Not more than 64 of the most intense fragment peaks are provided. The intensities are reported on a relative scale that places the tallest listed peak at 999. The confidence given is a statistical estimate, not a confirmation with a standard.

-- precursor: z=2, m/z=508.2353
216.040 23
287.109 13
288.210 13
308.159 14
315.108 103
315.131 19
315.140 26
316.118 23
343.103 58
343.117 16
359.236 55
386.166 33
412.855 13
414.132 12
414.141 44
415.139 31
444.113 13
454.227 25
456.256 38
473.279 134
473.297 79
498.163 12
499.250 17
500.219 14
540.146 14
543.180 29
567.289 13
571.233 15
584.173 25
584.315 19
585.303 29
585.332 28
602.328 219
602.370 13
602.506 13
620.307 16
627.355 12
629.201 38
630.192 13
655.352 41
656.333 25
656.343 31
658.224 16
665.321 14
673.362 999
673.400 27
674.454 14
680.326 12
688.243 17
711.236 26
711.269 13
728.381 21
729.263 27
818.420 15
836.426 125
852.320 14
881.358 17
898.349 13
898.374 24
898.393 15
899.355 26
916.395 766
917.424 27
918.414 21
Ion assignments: 673.362 y(6), 916.395 y(7), 602.328 y(5), 473.279 y(4), 315.108 a(2), 343.103 b(2), 359.236 y(3), 414.141 b(3), 655.352 y(6)-H2O, 456.256 y(4)-NH3, 386.166 int. AENA, 585.303 y(5)-NH3, 543.180 b(4), 711.236 b(6)-NH3, 899.355 y(7)-NH3, 656.333 y(6)-NH3, 898.374 y(7)-H2O, 216.040 immonium Y(ph), 584.315 y(5)-H2O, 315.131 int. AEN, 444.113 int. Y[+79.9663]AE
Interpretation: VY[+79.9663]AENAIR (0.99)
Precursor mass error: +2.4 ppm; Share of listed intensity explained: 74%; Precursor neutral mass: 1014.456 Da

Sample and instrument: The analysed material came from Homo sapiens. Experimental condition: strain: HEK293T; material: cell lysate; extract: TiO2 phosphopeptide enrichment. Digestion enzyme: trypsin.